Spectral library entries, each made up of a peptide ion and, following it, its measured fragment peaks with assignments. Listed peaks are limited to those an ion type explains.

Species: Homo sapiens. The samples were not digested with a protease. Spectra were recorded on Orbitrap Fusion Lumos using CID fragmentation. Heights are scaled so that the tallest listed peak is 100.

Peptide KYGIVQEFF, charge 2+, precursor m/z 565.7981
• 166.086 = 11 <y1>
• 228.133 = 2 <int VQ>
• 258.108 = 2 <int QE>
• 277.117 = 2 <int EF>
• 292.165 = 3 <b2>
• 313.154 = 25 <y2>
• 334.175 = 3 <int YGI>
• 357.176 = 2 <int VQE>
• 387.165 = 3 <int QEF-H2O>
• 405.176 = 6 <int QEF>
• 424.185 = 8 <y3-H2O>
• 433.244 = 9 <int YGIV>
• 442.197 = 10 <y3>
• 462.270 = 46 <b4>
• 483.259 = 16 <b8(2+)>
• 504.245 = 10 <int VQEF>
• 533.344 = 6 <a5>
• 552.245 = 6 <y4-H2O>
• 561.339 = 9 <b5>
• 570.256 = 2 <y4>
• 669.324 = 30 <y5>
• 689.397 = 30 <b6>
• 818.440 = 47 <b7>
• 839.430 = 5 <y7>
• 965.509 = 100 <b8>
• 984.479 = 4 <y8-H2O>
Reliability: 99%